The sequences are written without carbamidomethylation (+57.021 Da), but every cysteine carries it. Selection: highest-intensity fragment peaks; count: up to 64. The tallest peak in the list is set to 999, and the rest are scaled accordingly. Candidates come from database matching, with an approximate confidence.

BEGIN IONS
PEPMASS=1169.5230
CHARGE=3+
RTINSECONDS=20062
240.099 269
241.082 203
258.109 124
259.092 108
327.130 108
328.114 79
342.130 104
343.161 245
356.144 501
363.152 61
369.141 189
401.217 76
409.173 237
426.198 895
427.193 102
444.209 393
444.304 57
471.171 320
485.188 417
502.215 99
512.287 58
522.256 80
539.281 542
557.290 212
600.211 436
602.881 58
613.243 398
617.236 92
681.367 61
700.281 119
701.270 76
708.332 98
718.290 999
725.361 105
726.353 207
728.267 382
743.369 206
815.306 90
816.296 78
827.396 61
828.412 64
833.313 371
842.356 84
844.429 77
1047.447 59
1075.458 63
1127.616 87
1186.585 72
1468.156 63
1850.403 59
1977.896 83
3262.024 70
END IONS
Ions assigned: 363.152 -> y3 +EQS, 718.290 -> y6 +PEE, 833.313 -> y7 +D, 1075.458 -> y9 +EI, 343.161 -> b3 +DNL, 444.209 -> b4 +T, 557.290 -> b5 +L, 743.369 -> b6 +W, 844.429 -> b7 +T, 700.281 -> y6-H2O, 701.270 -> y6-NH3, 815.306 -> y7-H2O, 816.296 -> y7-NH3, 426.198 -> b4-H2O, 539.281 -> b5-H2O, 725.361 -> b6-H2O, 726.353 -> b6-NH3, 827.396 -> b7-NH3, 240.099 -> int QE-H2O, 241.082 -> int EE-H2O, 258.109 -> int QE, 259.092 -> int EE, 342.130 -> int DPE, 356.144 -> int PEE, 401.217 -> int TLW, 471.171 -> int DPEE, 485.188 -> int PEEE, 613.243 -> int PEEEQ
Possible sequences:
- DNLTLWTSDLNSEDGKGESQLQEIDPEEEQS, 90%
PTMs: none | Calculated monoisotopic mass: 3505.5492 Da | Explained intensity: 72% | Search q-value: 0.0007 | Protein match: 14-3-3 protein epsilon (TRIADDRAFT_63383, B3S6H3) | Precursor neutral mass: 3505.547 Da

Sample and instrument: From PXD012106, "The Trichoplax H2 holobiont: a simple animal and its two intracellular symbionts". The sample derives from Trichoplax sp. H2. Proteolysis: trypsin. Measured on Q Exactive (HCD).